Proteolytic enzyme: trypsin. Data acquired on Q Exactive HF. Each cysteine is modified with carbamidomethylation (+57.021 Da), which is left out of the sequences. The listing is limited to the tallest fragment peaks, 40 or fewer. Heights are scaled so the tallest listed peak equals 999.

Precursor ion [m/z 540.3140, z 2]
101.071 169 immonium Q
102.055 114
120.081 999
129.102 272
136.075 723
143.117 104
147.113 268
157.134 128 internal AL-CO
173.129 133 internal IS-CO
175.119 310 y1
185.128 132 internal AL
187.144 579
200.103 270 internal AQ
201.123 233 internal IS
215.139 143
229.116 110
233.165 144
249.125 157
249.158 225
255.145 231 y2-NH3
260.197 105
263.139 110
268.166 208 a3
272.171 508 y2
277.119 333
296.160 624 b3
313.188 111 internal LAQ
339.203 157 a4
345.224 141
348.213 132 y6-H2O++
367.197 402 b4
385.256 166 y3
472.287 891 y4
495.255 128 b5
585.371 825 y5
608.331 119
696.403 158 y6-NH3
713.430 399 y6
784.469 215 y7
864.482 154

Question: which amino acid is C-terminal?
Arginine, symbol R.

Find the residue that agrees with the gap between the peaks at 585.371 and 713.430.
The step is 128.059; glutamine (Q) has residue mass 128.059 and matches it.

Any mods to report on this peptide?
Yes. To be listed: cyclisation to pyroglutamate on the N-terminus.

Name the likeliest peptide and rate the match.
[Gln->pyro-Glu]-QALAQISLPR
How sure: 99%

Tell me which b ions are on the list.
b3, b4 and b5.